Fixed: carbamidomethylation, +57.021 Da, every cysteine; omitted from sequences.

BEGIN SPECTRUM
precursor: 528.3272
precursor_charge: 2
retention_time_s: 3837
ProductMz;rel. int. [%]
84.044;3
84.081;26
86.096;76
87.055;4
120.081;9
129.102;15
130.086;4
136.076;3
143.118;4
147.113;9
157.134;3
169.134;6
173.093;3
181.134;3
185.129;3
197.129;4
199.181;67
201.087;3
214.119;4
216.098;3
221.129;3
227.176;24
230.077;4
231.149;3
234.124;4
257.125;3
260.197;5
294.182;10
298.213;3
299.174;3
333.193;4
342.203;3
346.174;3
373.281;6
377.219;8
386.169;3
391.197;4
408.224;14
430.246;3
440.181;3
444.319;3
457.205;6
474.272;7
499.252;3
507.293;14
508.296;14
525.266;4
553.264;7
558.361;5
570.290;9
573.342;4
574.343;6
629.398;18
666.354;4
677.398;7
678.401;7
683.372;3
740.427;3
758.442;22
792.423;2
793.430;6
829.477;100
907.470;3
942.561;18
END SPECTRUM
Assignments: y1 147.113 | y2 260.197 | y3 373.281 | y4 444.319 | y5 558.361 | y6 629.398 | y7 758.442 | y8 829.477 | y9 942.561 | b2 227.176 | b3 298.213 | b7 683.372 | y1-H2O 129.102 | y1-NH3 130.086 | y7-H2O 740.427 | a2 199.181 | internal LA-CO 157.134 | internal AE-CO 173.093 | internal LA 185.129 | internal AE 201.087 | internal ANA 257.125 | internal NAL 299.174 | internal AEAN 386.169 | imm E-H2O 84.044 | imm K-NH3 84.081 | imm L/I 86.096 | imm N 87.055
Candidate: ILAEANALLK 0.99
Modified residues: none
Molecular formula: C48H86N12O14
Error: +1.1 ppm
Intensity explained: 68%
Backbone bonds with an ion: 9 of 9
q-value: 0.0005
Another precursor seems to contribute: KTFPVTNDGLVNFK, charge 3, m/z 527.29; its peaks: y2 294.182 | b3 377.219 | y3 408.224 | b4 474.272 | y4 507.293 | b5 573.342 | y6 677.398 | y7 792.423

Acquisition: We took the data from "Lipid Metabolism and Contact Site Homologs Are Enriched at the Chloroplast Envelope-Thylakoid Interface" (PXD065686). Derived from Lathyrus oleraceus. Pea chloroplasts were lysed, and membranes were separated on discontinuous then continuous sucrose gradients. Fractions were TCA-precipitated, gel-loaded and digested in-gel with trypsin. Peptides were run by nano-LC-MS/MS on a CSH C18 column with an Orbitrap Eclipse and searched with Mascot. Sample details: material: chloroplast membrane fraction; extract: sucrose gradient membrane fraction, in-gel tryptic digest. Cleavage enzyme: trypsin. The instrument used was Orbitrap Eclipse.